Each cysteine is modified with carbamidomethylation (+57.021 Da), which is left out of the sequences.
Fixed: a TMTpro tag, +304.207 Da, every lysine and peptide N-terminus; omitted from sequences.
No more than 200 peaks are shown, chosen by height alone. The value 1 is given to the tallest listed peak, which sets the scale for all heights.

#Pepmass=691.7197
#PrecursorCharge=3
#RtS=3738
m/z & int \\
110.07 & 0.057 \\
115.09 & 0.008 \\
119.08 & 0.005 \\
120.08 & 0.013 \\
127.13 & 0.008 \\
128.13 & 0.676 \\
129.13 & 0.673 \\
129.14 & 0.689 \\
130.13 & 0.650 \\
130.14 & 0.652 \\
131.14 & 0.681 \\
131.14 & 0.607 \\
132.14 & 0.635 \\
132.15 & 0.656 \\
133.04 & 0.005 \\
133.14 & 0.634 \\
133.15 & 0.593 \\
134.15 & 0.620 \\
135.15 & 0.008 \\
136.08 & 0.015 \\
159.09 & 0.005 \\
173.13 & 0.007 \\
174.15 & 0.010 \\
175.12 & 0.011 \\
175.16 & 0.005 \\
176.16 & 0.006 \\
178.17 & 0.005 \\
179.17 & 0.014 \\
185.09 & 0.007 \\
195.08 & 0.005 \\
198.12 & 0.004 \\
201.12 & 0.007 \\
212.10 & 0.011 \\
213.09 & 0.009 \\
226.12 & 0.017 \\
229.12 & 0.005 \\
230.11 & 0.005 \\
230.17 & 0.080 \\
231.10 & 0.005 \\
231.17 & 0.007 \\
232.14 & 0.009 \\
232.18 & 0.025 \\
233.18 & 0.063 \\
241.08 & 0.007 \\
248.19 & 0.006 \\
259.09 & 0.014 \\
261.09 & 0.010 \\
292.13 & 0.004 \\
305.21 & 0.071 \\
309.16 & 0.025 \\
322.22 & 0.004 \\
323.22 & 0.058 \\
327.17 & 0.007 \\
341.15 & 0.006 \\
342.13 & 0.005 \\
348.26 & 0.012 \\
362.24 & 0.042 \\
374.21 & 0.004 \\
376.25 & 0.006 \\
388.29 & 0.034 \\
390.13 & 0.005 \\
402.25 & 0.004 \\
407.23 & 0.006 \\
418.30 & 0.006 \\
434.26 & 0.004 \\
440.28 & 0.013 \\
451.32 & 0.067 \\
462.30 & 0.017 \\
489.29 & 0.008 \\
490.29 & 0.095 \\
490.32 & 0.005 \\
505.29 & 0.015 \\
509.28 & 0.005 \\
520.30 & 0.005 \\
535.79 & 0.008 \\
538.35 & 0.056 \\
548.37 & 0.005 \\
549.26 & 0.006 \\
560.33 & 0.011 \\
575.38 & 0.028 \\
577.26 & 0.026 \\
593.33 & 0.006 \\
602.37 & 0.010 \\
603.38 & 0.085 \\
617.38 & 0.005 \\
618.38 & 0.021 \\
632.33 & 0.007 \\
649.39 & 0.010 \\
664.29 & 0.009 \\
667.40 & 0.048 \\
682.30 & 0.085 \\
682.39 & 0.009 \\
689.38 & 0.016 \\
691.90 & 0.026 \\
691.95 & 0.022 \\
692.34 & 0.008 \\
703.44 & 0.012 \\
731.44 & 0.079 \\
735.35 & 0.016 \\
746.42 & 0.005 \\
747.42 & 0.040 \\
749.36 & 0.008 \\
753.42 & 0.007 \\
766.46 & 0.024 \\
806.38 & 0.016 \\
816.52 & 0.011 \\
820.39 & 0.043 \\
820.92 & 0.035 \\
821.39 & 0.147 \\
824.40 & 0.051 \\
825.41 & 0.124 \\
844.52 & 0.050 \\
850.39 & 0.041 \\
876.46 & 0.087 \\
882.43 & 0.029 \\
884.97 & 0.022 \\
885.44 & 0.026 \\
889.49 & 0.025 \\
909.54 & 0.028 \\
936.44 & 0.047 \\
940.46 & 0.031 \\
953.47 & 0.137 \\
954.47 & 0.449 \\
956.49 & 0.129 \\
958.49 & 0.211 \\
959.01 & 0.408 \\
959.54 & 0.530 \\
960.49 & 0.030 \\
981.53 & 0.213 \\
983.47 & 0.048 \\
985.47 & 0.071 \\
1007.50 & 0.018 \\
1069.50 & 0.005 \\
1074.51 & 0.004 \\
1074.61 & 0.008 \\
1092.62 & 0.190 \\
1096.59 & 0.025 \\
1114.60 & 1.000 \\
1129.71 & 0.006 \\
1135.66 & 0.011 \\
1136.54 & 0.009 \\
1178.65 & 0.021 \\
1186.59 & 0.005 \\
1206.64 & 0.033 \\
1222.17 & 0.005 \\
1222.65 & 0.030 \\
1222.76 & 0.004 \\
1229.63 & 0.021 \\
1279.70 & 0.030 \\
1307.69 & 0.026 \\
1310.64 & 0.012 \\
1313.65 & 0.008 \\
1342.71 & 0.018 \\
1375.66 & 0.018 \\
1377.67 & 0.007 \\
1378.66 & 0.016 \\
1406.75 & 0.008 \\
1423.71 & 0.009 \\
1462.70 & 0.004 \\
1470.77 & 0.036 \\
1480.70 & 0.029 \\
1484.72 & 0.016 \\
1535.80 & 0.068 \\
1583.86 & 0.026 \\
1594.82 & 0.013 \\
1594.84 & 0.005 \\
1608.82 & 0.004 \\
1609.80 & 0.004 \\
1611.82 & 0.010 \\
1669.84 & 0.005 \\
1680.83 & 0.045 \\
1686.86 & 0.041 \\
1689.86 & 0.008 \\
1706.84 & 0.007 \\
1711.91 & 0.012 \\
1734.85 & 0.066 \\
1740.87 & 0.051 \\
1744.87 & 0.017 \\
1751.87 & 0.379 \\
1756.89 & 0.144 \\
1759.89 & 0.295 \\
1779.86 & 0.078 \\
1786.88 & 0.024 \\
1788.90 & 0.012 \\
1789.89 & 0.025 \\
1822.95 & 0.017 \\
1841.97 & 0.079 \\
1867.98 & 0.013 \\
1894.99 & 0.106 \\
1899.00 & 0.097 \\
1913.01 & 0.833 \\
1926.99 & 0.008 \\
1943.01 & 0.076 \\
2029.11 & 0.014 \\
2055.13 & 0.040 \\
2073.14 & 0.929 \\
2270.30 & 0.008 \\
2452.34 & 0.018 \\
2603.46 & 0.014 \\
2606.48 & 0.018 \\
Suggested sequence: GQIQLDPQTVESK and a sodium ion in place of a proton (+21.982 Da), position not fixed by the fragments, probability 0.40
Peak labels: 451.32 is y1 +K; 538.35 is y2 +S; 667.40 is y3 +E; 766.46 is y4 +V; 434.26 is y5 2+ +T; 1092.62 is y7 +PQ; 1229.63 is y8 +D(na); 1342.71 is y9 +L; 1470.77 is y10 +Q; 1583.86 is y11 +I; 1711.91 is y12 +Q; 362.24 is b1 +G; 490.29 is b2 +Q; 603.38 is b3 +I; 731.44 is b4 +Q; 844.52 is b5 +L; 981.53 is b6 +D(na); 1206.64 is b8 +PQ; 1307.69 is b9 +T; 1406.75 is b10 +V; 1535.80 is b11 +E; 649.39 is y3-H2O; 1074.61 is y7-H2O; 462.30 is a2; 575.38 is a3; 703.44 is a4; 816.52 is a5; 1178.65 is a8; 1279.70 is a9; 2073.14 is precursor; 305.21 is tag ion; 127.13 is tag reporter; 128.13 is tag reporter; 129.13 is tag reporter; 129.14 is tag reporter; 130.13 is tag reporter; 130.14 is tag reporter; 131.14 is tag reporter; 131.14 is tag reporter; 132.14 is tag reporter; 132.15 is tag reporter; 133.14 is tag reporter; 133.15 is tag reporter; 134.15 is tag reporter; 135.15 is tag reporter

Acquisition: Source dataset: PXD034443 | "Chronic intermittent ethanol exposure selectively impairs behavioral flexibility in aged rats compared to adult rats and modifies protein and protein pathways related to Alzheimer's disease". Source organism: Rattus norvegicus. Sample conditions: material: hippocampus; time: aged (70 weeks old at start); tmt mix: ethanol gavage and water gavage rats; fraction: 23. Protease: trypsin. The experiment used Q Exactive HF as its mass spectrometer.